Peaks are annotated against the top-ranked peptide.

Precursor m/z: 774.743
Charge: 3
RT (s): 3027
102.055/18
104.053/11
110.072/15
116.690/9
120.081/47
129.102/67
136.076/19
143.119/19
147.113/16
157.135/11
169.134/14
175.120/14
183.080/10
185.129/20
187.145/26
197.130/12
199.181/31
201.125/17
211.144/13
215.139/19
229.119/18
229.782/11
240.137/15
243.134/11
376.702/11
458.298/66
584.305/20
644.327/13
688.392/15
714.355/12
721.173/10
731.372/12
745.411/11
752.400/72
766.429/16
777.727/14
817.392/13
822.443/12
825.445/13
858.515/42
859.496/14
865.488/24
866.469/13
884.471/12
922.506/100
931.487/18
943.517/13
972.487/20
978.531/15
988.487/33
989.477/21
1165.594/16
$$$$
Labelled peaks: 922.51 [y8], 752.40 [y6], 129.10 [y1-18], 458.30 [y4], 120.08 [imm F], 858.52 [y8-64], 199.18 [a2], 187.15 [int IT-28], 865.49 [y7], 584.31 [b6], 185.13 [int AL], 215.14 [int IT], 229.12 [int ID], 102.06 [imm E], 201.13 [int ID-28], 147.11 [y1], 211.14 [int PI], 731.37 [b7], 197.13 [int IT-18], 104.05 [imm M], 376.70 [y6^2], 243.13 [int EI], 157.14 [int AL-28]
Putative IDs: {"LIGNDAFQEIDALGIFM[Oxidation]PITK": 0.90}
PTMs: oxidation on M17
Elemental formula: C106H168N24O32S
Calculated mass: 2321.1977 Da
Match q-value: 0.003
From protein: Acetolactate synthase (ilvB, Q6LZH8)
Species: Methanococcus maripaludis
Order not shown by the fragments: L1-A6, Q8-L13, F16-M17, P18-T20

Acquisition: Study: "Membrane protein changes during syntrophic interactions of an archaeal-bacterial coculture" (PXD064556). Organisms in this study: Nitratidesulfovibrio vulgaris str. Hildenborough and Methanococcus maripaludis S2. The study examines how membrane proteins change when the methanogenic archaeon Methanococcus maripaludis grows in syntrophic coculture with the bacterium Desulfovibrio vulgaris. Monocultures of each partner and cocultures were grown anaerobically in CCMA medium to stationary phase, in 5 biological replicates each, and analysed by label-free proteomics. Sample details: treatment: monoculture; material: whole cells; medium: CCMA medium, anaerobic, 37 °C; time: stationary phase. Proteolysis was carried out with trypsin. How were the spectra acquired? On Orbitrap Exploris 480, using HCD.